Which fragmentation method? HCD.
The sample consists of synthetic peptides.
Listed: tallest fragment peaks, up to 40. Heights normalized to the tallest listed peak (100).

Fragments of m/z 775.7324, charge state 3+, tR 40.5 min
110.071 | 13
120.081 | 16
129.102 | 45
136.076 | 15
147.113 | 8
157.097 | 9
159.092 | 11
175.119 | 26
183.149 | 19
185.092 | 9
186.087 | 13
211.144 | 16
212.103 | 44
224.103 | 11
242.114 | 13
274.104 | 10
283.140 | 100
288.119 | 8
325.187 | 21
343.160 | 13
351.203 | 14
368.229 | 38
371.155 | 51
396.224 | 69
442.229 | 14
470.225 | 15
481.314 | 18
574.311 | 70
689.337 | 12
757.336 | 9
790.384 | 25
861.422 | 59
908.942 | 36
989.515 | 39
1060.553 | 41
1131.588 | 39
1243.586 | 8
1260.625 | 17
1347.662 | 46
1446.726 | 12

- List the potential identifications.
  LPNAIPSGEVSEAAKATDWNVR (very strong, 99%)

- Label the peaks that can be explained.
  [(175.119, "y1 +R"), (574.311, "y4 +WNV"), (689.337, "y5 +D"), (790.384, "y6 +T"), (861.422, "y7 +A"), (989.515, "y8 +K"), (1060.553, "y9 +A"), (1131.588, "y10 +A"), (1260.625, "y11 +E"), (1347.662, "y12 +S"), (1446.726, "y13 +V"), (908.942, "y17(2+)"), (211.144, "b2 +LP"), (325.187, "b3 +N"), (396.224, "b4 +A"), (183.149, "a2"), (368.229, "a4"), (157.097, "int. PS-28"), (185.092, "int. PS"), (186.087, "int. NA"), (212.103, "int. PN"), (224.103, "int. PSG-18"), (242.114, "int. PSG"), (274.104, "int. SGE"), (283.140, "int. PNA"), (288.119, "int. SEA"), (371.155, "int. PSGE"), (470.225, "int. PSGEV"), (159.092, "immonium W")]

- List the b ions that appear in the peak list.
  b2, b3 and b4.

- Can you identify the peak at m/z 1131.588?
  Peak at m/z 1131.588, assigned y10: the last 10 residues (AAKATDWNVR), charge 1+.

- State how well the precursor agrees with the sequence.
  The deviation from the calculated m/z of 775.7326 is -0.3 ppm.